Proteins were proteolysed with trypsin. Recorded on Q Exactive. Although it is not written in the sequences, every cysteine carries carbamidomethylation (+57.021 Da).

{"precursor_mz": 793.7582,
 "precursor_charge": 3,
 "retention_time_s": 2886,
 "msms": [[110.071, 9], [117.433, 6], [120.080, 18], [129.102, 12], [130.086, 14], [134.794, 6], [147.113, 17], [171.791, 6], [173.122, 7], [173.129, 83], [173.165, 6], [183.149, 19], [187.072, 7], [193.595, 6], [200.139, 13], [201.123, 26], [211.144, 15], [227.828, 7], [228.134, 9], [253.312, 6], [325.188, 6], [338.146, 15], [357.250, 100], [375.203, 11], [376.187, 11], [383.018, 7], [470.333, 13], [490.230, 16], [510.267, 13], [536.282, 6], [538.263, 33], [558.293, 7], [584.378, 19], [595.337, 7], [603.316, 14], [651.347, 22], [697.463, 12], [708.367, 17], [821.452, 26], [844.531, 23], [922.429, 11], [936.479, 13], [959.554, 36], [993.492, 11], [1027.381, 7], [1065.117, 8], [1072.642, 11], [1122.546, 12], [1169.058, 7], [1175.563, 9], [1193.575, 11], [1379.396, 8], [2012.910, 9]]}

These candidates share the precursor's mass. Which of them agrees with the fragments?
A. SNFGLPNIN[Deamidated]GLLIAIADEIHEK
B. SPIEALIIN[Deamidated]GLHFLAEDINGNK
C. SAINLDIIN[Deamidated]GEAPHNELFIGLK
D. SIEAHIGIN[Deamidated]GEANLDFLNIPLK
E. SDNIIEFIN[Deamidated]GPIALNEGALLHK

Answer: D (SIEAHIGIN[Deamidated]GEANLDFLNIPLK). How many b and y ions match? 1 for A, 1 for B, 1 for C, 17 for D and 1 for E.

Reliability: firm
Labelled peaks:
mz,ion
357.250,y3
173.129,a2
959.554,y8
538.263,b5
201.123,b2
821.452,b8
844.531,y7
651.347,b6
584.378,y5
183.149,int(IP-CO)
120.080,F immonium
708.367,b7
147.113,y1
490.230,int(NLDF)
211.144,int(IP)
338.146,int(EAH)
130.086,y1-NH3
200.139,int(NL-CO)
936.479,b9
470.333,y4
510.267,a5
697.463,y6
129.102,y1-H2O
1122.546,b11
376.187,int(LDF)
1193.575,b12
1072.642,y9
993.492,b10
375.203,int(FLN)
110.071,H immonium
228.134,int(NL)
1175.563,b12-H2O
187.072,int(GE)
325.188,int(NIP)